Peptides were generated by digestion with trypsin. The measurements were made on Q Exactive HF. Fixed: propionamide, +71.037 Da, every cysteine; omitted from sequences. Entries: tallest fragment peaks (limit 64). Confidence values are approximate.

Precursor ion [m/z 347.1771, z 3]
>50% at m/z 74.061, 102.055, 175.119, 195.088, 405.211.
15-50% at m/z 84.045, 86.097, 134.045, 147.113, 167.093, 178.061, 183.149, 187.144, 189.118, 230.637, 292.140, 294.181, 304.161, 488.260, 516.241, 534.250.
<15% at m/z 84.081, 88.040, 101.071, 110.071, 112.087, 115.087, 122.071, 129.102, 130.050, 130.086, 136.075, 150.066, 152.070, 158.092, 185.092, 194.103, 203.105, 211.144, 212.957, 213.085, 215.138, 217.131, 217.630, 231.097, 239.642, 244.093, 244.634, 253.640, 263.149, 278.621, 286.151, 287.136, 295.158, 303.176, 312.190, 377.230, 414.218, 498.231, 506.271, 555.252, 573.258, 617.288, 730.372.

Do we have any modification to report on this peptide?
No, nothing to report.

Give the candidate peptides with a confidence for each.
GHPLTETER
Estimated confidence: 99%

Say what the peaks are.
{"74.061": "T immonium", "84.045": "E-18 immonium", "86.097": "L/I immonium", "102.055": "E immonium", "110.071": "H immonium", "112.087": "R-17 immonium", "158.092": "y1-17", "167.093": "a2", "175.119": "y1", "183.149": "internal PL-28", "187.144": "internal LT-28", "194.103": "y3-18^2+", "195.088": "b2", "203.105": "y3^2+", "211.144": "internal PL", "213.085": "internal TE-18", "215.138": "internal LT", "231.097": "internal TE", "244.634": "b5-18^2+", "253.640": "b5^2+", "286.151": "y2-18", "287.136": "y2-17", "292.140": "b3", "294.181": "internal PLT-18", "304.161": "y2", "312.190": "internal PLT", "405.211": "y3", "414.218": "y7-18^2+", "488.260": "b5-18", "506.271": "b5", "516.241": "y4-18", "534.250": "y4", "617.288": "y5-18", "730.372": "y6-18"}

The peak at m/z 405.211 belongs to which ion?
Ion y3 is the peak at m/z 405.211: the last 3 residues (TER), charge 1+.

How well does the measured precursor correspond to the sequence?
The theoretical m/z is 347.1771, which gives an error of 0.0 ppm.

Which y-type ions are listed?
y1, y2, y3 and y4.